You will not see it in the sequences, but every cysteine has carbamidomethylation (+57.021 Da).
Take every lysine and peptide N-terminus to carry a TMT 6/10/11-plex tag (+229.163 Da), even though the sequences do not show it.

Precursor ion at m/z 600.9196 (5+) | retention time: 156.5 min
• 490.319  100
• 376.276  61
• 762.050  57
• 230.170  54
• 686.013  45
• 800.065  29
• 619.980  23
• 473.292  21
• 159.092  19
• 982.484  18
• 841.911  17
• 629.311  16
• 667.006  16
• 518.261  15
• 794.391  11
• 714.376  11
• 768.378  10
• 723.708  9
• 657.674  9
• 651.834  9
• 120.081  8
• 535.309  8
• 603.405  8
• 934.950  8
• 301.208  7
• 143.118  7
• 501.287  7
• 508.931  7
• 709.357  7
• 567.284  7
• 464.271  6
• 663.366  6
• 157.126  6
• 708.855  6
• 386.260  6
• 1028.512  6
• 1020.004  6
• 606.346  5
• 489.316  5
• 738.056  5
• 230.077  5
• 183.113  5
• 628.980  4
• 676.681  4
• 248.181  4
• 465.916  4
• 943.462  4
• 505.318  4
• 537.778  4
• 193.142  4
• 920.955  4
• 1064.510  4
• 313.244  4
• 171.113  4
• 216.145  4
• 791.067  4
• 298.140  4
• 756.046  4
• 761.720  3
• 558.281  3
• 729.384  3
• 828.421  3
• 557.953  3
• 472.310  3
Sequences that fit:
  AYAAGFGDRREEFWLGLDNLNK | 0.99
Modifications: only the fixed ones; Monoisotopic mass: 2999.5659 Da; Error: -1.4 ppm; Bonds covered: 16 of 21; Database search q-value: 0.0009; Protein: Tenascin (TNC, P24821); Species: Homo sapiens; Neutral mass: 2999.562 Da
Annotation:
120.08  Imm-F
143.12  internal LG-28
159.09  Imm-W
171.11  internal LG
230.08  internal DN
230.17  cleaved tag
301.21  b1
376.28  y1
464.27  b2
472.31  y2-18
473.29  y2-17
490.32  y2
518.26  b12^3+
535.31  b3
567.28  b13^3+
603.41  y3
606.35  b4
629.31  b14^3+
663.37  b5
667.01  b15^3+
686.01  b16^3+
723.71  b17^3+
762.05  b18^3+
768.38  b12-17^2+
800.07  b19^3+
841.91  b13-17^2+
934.95  b14-17^2+
943.46  b14^2+
982.48  b8
1020.00  b16-17^2+
1028.51  b16^2+

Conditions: Sample from Homo sapiens. Recorded for this sample: material: lung tissue; clinical group: never-smoker lung adenocarcinoma without EGFR or ALK alteration; extract: tryptic peptides, high-pH reversed-phase fraction, global proteome; fraction: 6. Proteolysis was carried out with trypsin. Instrument: Q Exactive (fragmentation by HCD).